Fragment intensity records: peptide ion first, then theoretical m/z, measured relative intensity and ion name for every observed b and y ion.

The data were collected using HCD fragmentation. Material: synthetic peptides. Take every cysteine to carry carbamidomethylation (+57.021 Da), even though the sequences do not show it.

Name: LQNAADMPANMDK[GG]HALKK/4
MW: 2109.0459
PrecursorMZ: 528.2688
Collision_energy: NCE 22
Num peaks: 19
242.1499 5 b2
356.1928 2 b3
419.7665 1 y6^2+
427.2299 5 b4
456.2469 44 y11^3+
498.2671 2 b5
499.9270 5 y12^3+
542.8002 2 y8^2+
585.6274 1 y15^3+
599.8217 9 y9^2+
613.2940 38 b6
623.6417 4 y16^3+
635.3403 12 y10^2+
666.3279 1 y17^3+
683.8666 100 y11^2+
744.3345 7 b7
749.3868 5 y12^2+
806.9003 9 y13^2+
842.4189 5 y14^2+

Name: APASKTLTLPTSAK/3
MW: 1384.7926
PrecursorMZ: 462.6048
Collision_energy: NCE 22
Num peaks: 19
169.0972 18 b2
252.1448 35 y5^2+
308.6869 5 y6^2+
335.2001 3 b7^2+
385.7240 8 b8^2+
406.2296 3 y4
442.2660 18 b9^2+
503.2824 93 y5
530.3240 3 y10^2+
573.8401 12 y11^2+
609.3586 100 y12^2+
616.3665 10 y6
657.8850 43 y13^2+
669.3930 5 b7
717.4141 12 y7
770.4407 12 b8
830.4982 3 y8
883.5247 8 b9
931.5459 5 y9

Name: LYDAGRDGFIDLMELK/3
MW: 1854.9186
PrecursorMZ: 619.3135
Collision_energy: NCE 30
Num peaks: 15
147.1128 13 y1
260.1969 15 y2
277.1547 10 b2
389.2395 2 y3
392.1816 6 b3
520.2800 4 y4
633.3640 8 y5
697.3608 7 y12^2+
732.8794 27 y13^2+
748.3909 10 y6
790.3929 100 y14^2+
861.4750 4 y7
871.9246 36 y15^2+
995.4581 11 b9
1223.5691 1 b11

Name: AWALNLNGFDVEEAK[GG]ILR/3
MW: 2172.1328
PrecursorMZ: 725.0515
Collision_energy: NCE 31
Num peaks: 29
175.1190 23 y1
258.1237 100 b2
288.2030 16 y2
329.1608 65 b3
401.2871 23 y3
422.2560 2 y6^2+
442.2449 8 b4
536.3115 3 y8^2+
556.2878 5 b5
593.8250 3 y9^2+
643.4250 18 y4
667.3591 4 y10^2+
669.3719 7 b6
695.8699 12 y11^2+
714.4621 25 y5
752.8914 26 y12^2+
809.4334 23 y13^2+
840.4363 4 b8
843.5047 33 y6
866.4548 27 y14^2+
922.9969 19 y15^2+
958.5154 28 y16^2+
972.5472 57 y7
1071.6157 19 y8
1102.5316 5 b10
1186.6426 33 y9
1333.7111 8 y10
1390.7325 21 y11
1504.7754 10 y12

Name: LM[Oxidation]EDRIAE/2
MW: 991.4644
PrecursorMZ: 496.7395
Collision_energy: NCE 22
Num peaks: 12
148.0604 25 y1
219.0975 23 y2
261.1267 43 b2
387.6944 7 b6^2+
423.2129 50 b7^2+
440.1975 13 y7^2+
603.3097 17 y5
661.2974 8 b5
732.3522 100 y6
774.3815 18 b6
845.4186 27 b7
879.3876 30 y7

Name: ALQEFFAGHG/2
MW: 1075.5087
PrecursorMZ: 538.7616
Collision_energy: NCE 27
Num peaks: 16
185.1284 64 b2
213.0982 17 y2
270.1197 34 y3
313.1870 38 b3
318.1505 15 y6^2+
341.1568 54 y4
442.2296 17 b4
446.7010 60 y8^2+
488.2252 59 y5
503.2431 14 y9^2+
589.2980 3 b5
635.2936 71 y6
736.3665 1 b6
764.3362 100 y7
892.3948 66 y8
1005.4789 2 y9

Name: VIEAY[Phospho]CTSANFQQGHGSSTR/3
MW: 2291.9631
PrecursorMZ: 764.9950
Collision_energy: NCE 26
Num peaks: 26
175.1190 1 y1
213.1598 45 b2
342.2024 17 b3
351.1699 1 y7^2+
413.2395 7 b4
415.1992 3 y8^2+
450.2307 2 y4
479.2285 3 y9^2+
507.2521 7 y5
552.7627 8 y10^2+
609.7842 17 y11^2+
644.3110 3 y6
645.3027 21 y12^2+
656.2691 6 b5
688.8187 36 y13^2+
701.3325 8 y7
739.3426 27 y14^2+
819.3579 45 y15^2+
829.3911 7 y8
940.8727 55 y16^2+
957.4497 4 y9
976.3913 100 y17^2+
1040.9126 75 y18^2+
1097.4546 6 y19^2+
1104.5181 3 y10
1218.5610 3 y11

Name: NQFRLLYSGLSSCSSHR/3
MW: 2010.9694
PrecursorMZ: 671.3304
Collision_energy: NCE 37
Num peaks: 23
175.1190 48 y1
243.1088 14 b2
273.6428 5 b4^2+
312.1779 6 y2
323.6399 9 y5^2+
330.1848 7 b5^2+
367.1559 9 y6^2+
386.7269 5 b6^2+
399.2099 11 y3
410.6720 6 y7^2+
486.2419 38 y4
546.2783 19 b4
646.2726 34 y5
659.3624 22 b5
733.3046 52 y6
772.4464 37 b6
820.3366 100 y7
885.4412 15 y15^2+
935.5098 18 b7
990.4421 18 y9
1022.5418 6 b8
1077.4742 18 y10
1079.5632 56 b9

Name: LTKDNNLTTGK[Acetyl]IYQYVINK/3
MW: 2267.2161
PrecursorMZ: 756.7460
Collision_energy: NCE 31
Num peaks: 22
147.1128 20 y1
215.1390 5 b2
261.1557 41 y2
343.6770 3 b6^2+
374.2398 43 y3
473.3082 24 y4
572.3038 4 b5
614.8303 11 b11^2+
636.3715 45 y5
686.3468 21 b6
764.4301 39 y6
799.4308 24 b7
900.4785 8 b8
927.4935 100 y7
1001.5262 5 b9
1040.5775 45 y8
1058.5476 15 b10
1210.6830 10 y9
1228.6532 19 b11
1267.7045 14 y10
1341.7373 5 b12
1368.7522 5 y11

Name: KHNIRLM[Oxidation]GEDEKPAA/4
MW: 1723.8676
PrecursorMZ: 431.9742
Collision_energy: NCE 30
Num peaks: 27
133.5842 2 b2^2+
161.0921 14 y2
190.6057 2 b3^2+
247.1477 1 b4^2+
254.8293 3 b6^3+
258.1448 78 y3
266.1612 11 b2
303.8411 16 b7^3+
315.6583 6 y6^2+
322.8482 13 b8^3+
325.1983 10 b5^2+
365.8625 15 b9^3+
380.2041 3 b3
381.7403 11 b6^2+
386.2398 43 y4
404.2047 6 b10^3+
455.2580 34 b7^2+
483.7687 100 b8^2+
515.2824 32 y5
522.2682 13 b13^3+
532.9315 5 y14^3+
545.9472 42 b14^3+
548.2900 36 b9^2+
605.8035 40 b10^2+
630.3093 64 y6
670.3248 33 b11^2+
734.3723 12 b12^2+

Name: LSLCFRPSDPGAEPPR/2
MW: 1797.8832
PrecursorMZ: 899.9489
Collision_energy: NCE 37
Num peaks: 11
175.1190 9 y1
201.1234 2 b2
272.1717 2 y2
369.2245 44 y3
474.2381 1 b4
663.3335 3 y12^2+
723.3784 100 y7
777.4076 7 b6
1022.4902 11 y10
1076.5193 90 b9
1430.6732 11 b13